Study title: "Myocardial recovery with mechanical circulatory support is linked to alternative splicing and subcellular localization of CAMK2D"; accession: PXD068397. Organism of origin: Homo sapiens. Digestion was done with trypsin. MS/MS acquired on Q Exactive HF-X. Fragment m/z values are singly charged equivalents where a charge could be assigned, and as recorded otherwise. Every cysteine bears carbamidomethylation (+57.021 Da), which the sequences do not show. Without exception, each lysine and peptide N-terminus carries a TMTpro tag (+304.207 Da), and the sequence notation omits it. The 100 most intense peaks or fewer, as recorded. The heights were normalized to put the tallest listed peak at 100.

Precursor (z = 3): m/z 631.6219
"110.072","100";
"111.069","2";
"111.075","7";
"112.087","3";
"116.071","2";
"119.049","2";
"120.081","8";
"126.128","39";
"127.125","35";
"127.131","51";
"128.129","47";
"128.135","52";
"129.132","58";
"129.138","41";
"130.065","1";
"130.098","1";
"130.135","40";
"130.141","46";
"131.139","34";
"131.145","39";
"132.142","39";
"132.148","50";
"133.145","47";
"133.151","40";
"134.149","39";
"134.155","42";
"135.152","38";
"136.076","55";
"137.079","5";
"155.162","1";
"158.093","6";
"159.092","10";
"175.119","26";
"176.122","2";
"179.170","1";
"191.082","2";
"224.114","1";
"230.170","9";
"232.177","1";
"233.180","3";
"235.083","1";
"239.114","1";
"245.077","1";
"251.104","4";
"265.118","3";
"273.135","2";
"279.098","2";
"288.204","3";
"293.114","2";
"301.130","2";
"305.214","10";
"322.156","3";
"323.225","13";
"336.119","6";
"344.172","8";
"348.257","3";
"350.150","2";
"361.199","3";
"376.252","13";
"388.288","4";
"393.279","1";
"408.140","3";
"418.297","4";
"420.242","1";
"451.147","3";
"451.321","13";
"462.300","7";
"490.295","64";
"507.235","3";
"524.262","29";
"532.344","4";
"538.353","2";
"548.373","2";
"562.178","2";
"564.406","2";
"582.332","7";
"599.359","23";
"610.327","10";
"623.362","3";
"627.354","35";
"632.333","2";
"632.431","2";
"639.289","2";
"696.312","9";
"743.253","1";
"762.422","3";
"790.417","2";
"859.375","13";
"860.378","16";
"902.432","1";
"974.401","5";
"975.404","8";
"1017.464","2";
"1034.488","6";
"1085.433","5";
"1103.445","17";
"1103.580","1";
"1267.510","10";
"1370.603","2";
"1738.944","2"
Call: ANHYEDYGDYWR, probability 0.99
Calculated mass: 1891.8450 Da
Matched intensity: 90%
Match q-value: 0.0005
Measured neutral mass: 1891.844 Da
Order taken from the database: none
Explained peaks: 110.072 (H immonium) | 111.075 (H immonium M+1) | 112.087 (R-NH3 immonium) | 126.128 (reporter ion) | 127.125 (reporter ion) | 127.131 (reporter ion) | 128.129 (reporter ion) | 128.135 (reporter ion) | 129.132 (reporter ion) | 129.138 (reporter ion) | 130.135 (reporter ion) | 130.141 (reporter ion) | 131.139 (reporter ion) | 131.145 (reporter ion) | 132.142 (reporter ion) | 132.148 (reporter ion) | 133.145 (reporter ion) | 133.151 (reporter ion) | 134.149 (reporter ion) | 134.155 (reporter ion) | 135.152 (reporter ion) | 136.076 (Y immonium) | 137.079 (Y immonium M+1) | 158.093 (y1-NH3) | 159.092 (W immonium) | 175.119 (y1) | 176.122 (y1 M+1) | 245.077 (internal-ED) | 251.104 (internal-DY-CO) | 265.118 (internal-YE-CO) | 273.135 (internal-HY-CO) | 279.098 (internal-DY) | 293.114 (internal-YE) | 301.130 (internal-HY) | 305.214 (tag ion) | 322.156 (internal-YW-CO) | 336.119 (internal-DYG) | 344.172 (y2-NH3) | 348.257 (a1) | 350.150 (internal-YW) | 361.199 (y2) | 376.252 (b1) | 408.140 (internal-YED) | 451.147 (internal-DYGD) | 462.300 (a2) | 490.295 (b2) | 507.235 (y3-NH3) | 524.262 (y3) | 599.359 (a3) | 610.327 (b3-NH3) | 627.354 (b3) | 639.289 (y4) | 696.312 (y5) | 762.422 (a4) | 790.417 (b4) | 859.375 (y6) | 902.432 (b5-NH3) | 974.401 (y7) | 1017.464 (b6-NH3) | 1034.488 (b6) | 1085.433 (y8-H2O) | 1103.445 (y8)